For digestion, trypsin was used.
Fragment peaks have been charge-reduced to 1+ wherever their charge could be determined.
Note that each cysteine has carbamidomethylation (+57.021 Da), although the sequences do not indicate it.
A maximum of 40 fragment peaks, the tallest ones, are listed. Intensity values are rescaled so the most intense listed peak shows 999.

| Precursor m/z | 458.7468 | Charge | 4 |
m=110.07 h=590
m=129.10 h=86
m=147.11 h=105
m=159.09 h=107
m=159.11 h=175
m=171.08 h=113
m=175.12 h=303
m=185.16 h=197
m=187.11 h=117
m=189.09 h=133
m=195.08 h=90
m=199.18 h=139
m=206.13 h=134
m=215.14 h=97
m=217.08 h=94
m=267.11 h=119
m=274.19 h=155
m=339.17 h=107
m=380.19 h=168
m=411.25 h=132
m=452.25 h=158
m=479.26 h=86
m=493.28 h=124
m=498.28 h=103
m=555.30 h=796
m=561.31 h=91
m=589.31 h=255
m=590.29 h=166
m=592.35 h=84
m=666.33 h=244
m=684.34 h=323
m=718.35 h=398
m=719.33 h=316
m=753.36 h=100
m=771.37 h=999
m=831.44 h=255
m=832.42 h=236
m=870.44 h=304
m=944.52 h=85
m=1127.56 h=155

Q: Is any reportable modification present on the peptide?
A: No reportable modification.

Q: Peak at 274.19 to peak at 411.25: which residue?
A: The step is 137.06; histidine (H) has residue mass 137.06 and matches it.

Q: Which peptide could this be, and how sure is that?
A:
  QEVIHELIVSEGSHVR [0.99]

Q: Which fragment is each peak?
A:
ion	m/z
y7	771.37
y5	555.30
Imm-H	110.07
b6-H2O	718.35
y6	684.34
b6-NH3	719.33
y8	870.44
y1	175.12
b7-H2O	831.44
b5-H2O	589.31
y6-H2O	666.33
b7-NH3	832.42
internal VS-CO	159.11
internal IHE	380.19
b5-NH3	590.29
b4-H2O	452.25
y2	274.19
y3++	206.13
internal SE-CO	189.09
y3	411.25
internal IHEL	493.28
internal HE	267.11
internal VS	187.11
b3-H2O	339.17
y4	498.28
y7-H2O	753.36
internal SE	217.08
internal EVIH	479.26
b8-H2O	944.52